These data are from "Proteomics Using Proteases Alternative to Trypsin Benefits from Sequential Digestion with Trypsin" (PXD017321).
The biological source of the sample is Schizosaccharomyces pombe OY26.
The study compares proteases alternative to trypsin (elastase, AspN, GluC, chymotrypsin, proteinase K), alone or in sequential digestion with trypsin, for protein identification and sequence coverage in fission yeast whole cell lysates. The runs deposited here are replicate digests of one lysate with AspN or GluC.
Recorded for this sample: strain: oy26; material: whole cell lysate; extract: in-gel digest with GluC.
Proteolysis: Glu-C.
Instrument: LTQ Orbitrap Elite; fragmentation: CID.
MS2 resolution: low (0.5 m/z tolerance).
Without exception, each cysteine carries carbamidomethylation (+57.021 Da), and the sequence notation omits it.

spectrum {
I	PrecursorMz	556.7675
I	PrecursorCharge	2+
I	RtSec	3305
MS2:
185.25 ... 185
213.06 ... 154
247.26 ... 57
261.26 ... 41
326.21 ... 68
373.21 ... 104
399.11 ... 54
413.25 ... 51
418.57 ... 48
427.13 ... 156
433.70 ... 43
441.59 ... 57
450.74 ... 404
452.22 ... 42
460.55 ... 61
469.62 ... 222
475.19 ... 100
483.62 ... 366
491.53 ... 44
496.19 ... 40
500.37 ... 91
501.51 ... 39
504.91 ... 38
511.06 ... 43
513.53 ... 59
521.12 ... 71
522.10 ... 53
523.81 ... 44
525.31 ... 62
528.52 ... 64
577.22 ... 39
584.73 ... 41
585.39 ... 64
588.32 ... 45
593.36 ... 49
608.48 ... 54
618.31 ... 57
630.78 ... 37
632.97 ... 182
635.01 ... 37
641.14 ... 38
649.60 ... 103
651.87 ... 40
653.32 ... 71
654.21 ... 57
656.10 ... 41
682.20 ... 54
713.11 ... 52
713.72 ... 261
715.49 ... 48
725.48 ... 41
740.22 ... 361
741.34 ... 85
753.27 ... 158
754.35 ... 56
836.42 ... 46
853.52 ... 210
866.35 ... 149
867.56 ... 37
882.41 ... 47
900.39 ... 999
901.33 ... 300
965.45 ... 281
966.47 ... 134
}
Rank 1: LVCSKYDVE
Assignment confidence: 0.99
Formula: C48H77N11O17S
Calculated monoisotopic mass: 1111.5220 Da
Precursor mass error: -1.4 ppm
Share of listed intensity explained: 54%
Cleavages seen: 7 of 8
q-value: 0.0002
Source protein: Trehalose-phosphatase (tpp1, P78875)
Position in protein: 709-717
Organism: Schizosaccharomyces pombe
Observed mass: 1111.520 Da
Order not fixed by the main ion series: Y6-D7
Fragment matches:
185.25	a2
213.06	b2
373.21	b3
450.74	y7 2+
483.62	b8 2+
500.37	y8 2+
525.31	y4
588.32	b5
653.32	y5
740.22	y6
741.34	y6 M+1
866.35	b7
882.41	y7-H2O
900.39	y7
901.33	y7 M+1
965.45	b8
966.47	b8 M+1